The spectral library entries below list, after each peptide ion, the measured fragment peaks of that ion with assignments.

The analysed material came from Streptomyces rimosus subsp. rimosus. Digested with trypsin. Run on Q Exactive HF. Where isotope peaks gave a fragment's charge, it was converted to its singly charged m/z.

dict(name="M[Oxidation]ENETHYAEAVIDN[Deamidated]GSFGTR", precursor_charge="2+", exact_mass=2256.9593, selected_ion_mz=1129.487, mz_values=np.array([175.120, 277.086, 624.311, 676.268, 694.278, 721.326, 730.287, 739.338, 740.355, 758.280, 829.346, 854.365, 857.345, 893.348, 921.343, 928.373, 967.449, 1057.427, 1066.518, 1120.496, 1120.983, 1121.442, 1137.556, 1192.466, 1227.530, 1266.601, 1291.534, 1337.637, 1340.621, 1456.654, 1500.696, 1519.637, 1555.781, 1570.661, 1634.670, 1637.758, 1738.804, 2166.957, 2175.945, 2193.977]), intensity_values=np.array([83, 52, 1000, 50, 102, 84, 81, 439, 133, 142, 46, 235, 153, 83, 165, 64, 292, 79, 164, 56, 81, 96, 284, 55, 91, 225, 100, 502, 54, 47, 536, 88, 332, 75, 86, 286, 115, 98, 119, 909]), annotation=["y1", "b2", "y6", "", "b6-CH4SO", "y7-H2O", "a6", "y7", "", "b6", "", "y8", "b7-CH4SO", "a7", "b7", "", "y9", "b9-CH4SO", "y10", "", "precursor-NH3++", "", "y11", "b10", "b11-CH4SO", "y12", "b11", "y13", "b12-CH4SO", "", "y14", "b13", "", "b14-CH4SO", "b14", "y15", "y16", "", "", ""])
Match confidence: 0.99

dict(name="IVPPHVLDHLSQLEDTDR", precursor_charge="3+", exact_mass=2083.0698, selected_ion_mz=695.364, mz_values=np.array([169.134, 175.120, 185.165, 197.129, 213.160, 235.120, 237.135, 268.166, 303.178, 391.194, 431.241, 506.221, 553.794, 554.285, 635.263, 659.353, 699.359, 748.349, 768.416, 796.412, 859.383, 876.407, 881.503, 909.495, 926.507, 963.440, 978.519, 996.535, 1076.526, 1124.588, 1193.666, 1213.585, 1328.614, 1441.695, 1540.763, 1677.823, 1756.863, 1774.875, 1853.921, 1871.928]), intensity_values=np.array([140, 182, 293, 153, 91, 127, 63, 166, 84, 170, 57, 99, 66, 73, 211, 182, 77, 254, 154, 551, 57, 161, 60, 122, 556, 602, 96, 189, 135, 163, 285, 201, 111, 206, 170, 458, 108, 472, 146, 1000]), annotation=["int. VP-CO", "y1", "a2", "int. VP", "b2", "int. PH", "int. HV", "", "", "y3", "int. VPPH", "y4", "", "", "y5", "int. PPHVLD", "int. PHVLDH", "y6", "", "", "y7-NH3", "y7", "", "", "", "y8", "", "", "y9", "", "", "y10", "y11", "y12", "y13", "y14", "y15-H2O", "y15", "y16-H2O", "y16"])
Match confidence: 0.99

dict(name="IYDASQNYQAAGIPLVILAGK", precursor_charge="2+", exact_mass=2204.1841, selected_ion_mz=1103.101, mz_values=np.array([175.120, 204.135, 211.145, 216.098, 249.161, 272.173, 275.172, 277.155, 310.213, 350.136, 388.257, 392.183, 406.171, 423.298, 463.221, 501.342, 516.201, 536.383, 551.357, 600.411, 607.420, 664.440, 679.268, 735.481, 755.479, 775.324, 792.357, 810.547, 938.390, 955.414, 980.659, 1051.694, 1078.537, 1122.729, 1233.768, 1250.794, 1413.857, 1507.725, 1527.895, 1677.830]), intensity_values=np.array([57, 126, 83, 59, 81, 54, 208, 65, 197, 66, 316, 178, 56, 166, 60, 279, 58, 105, 60, 97, 97, 93, 66, 58, 56, 74, 63, 1000, 52, 88, 313, 307, 73, 342, 110, 171, 160, 156, 137, 161]), annotation=["", "y2", "int. IP", "int. SQ", "a2", "", "y3", "b2", "int. PLV", "int. YDA", "y4", "b3", "int. QNY", "int. IPLV", "b4", "y5", "", "int. PLVIL", "", "y6", "int. PLVILA", "", "", "", "", "b7-NH3", "b7", "y8", "b8-NH3", "b8", "y10", "y11", "", "y12", "y13-NH3", "y13", "y14", "", "y15", ""])
Match confidence: 0.99

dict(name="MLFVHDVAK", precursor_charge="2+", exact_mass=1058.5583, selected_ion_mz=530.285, mz_values=np.array([84.082, 86.097, 104.054, 110.072, 115.087, 120.081, 129.103, 130.087, 136.076, 143.082, 143.118, 147.113, 172.116, 175.119, 185.166, 200.103, 213.160, 217.137, 245.133, 253.094, 271.177, 272.173, 304.162, 317.220, 333.192, 352.162, 392.202, 432.246, 442.278, 499.231, 569.306, 598.301, 646.321, 668.376, 669.352, 743.352, 760.365, 815.442, 916.449, 928.526]), intensity_values=np.array([241, 678, 431, 424, 192, 314, 427, 157, 80, 177, 114, 223, 255, 385, 190, 193, 126, 1000, 276, 170, 135, 256, 82, 81, 148, 157, 111, 107, 148, 178, 397, 150, 262, 156, 123, 88, 147, 524, 86, 140]), annotation=["Imm-K-NH3", "Imm-L/I", "Imm-M", "Imm-H", "", "Imm-F", "y1-H2O", "y1-NH3", "", "", "", "y1", "", "", "", "", "", "a2", "b2", "int. HD", "", "", "", "y3", "", "int. VHD", "b3", "y4", "", "int. FVHD", "y5", "", "", "y6", "", "b6", "", "y7", "", "y8"])
Match confidence: 0.99